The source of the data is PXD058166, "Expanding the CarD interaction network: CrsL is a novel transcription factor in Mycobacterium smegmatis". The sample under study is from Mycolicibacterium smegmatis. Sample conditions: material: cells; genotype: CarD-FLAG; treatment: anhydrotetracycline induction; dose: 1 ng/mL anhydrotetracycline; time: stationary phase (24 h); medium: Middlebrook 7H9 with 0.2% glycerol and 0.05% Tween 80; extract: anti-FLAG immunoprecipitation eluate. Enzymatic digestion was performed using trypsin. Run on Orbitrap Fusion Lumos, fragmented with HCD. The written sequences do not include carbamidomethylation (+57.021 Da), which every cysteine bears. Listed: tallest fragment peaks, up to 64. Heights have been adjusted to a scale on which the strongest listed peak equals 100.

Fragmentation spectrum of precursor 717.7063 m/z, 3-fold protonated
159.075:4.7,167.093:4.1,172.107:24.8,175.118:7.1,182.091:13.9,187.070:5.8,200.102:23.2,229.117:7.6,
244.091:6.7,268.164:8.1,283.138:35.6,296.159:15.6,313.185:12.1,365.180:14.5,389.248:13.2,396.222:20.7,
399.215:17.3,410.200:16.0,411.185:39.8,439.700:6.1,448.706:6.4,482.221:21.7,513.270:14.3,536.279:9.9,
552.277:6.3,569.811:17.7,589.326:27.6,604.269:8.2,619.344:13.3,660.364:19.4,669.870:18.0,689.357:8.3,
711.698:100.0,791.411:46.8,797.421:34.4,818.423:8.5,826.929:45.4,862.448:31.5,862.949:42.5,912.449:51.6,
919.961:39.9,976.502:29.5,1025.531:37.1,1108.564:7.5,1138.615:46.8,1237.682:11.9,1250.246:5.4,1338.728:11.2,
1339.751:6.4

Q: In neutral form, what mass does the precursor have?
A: Using (m/z − 1.00728) × 3, the mass is 2150.097 Da.

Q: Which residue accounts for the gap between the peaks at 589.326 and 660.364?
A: Observed difference: 71.038. Matching residue: alanine (A). Residue mass: 71.037.

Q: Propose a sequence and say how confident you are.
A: QALDAADQTVLLDHAAELTR
Est. probability: 0.99

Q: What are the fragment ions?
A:
175.12  y1 +R
389.25  y3 +LT
589.33  y5 +AE
660.36  y6 +A
797.42  y7 +H
399.22  y7^2+
912.45  y8 +D
1025.53  y9 +L
513.27  y9^2+
1138.62  y10 +L
569.81  y10^2+
1237.68  y11 +V
619.34  y11^2+
1338.73  y12 +T
669.87  y12^2+
791.41  y14^2+ +DQ
826.93  y15^2+ +A
862.45  y16^2+ +A
919.96  y17^2+ +D
976.50  y18^2+ +L
200.10  b2 +QA
313.19  b3 +L
818.42  y15-NH3^2+
182.09  b2-H2O
296.16  b3-NH3
410.20  b4-H2O
411.19  b4-NH3
482.22  b5-NH3
552.28  b6-H2O
1108.56  b11-H2O
172.11  a2
711.70  prec-H2O^3+
159.08  internal DA-CO
187.07  internal DA
229.12  internal LD
244.09  internal DQ
862.95  y16^2+ iso1

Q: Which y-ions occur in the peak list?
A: y1, y3, y5, y6, y7, y8, y9, y10, y11, y12, y14, y15, y16, y17 and y18.

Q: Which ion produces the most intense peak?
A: The annotation at m/z 711.698 is prec-H2O^3+, which stands for the whole peptide after loss of water.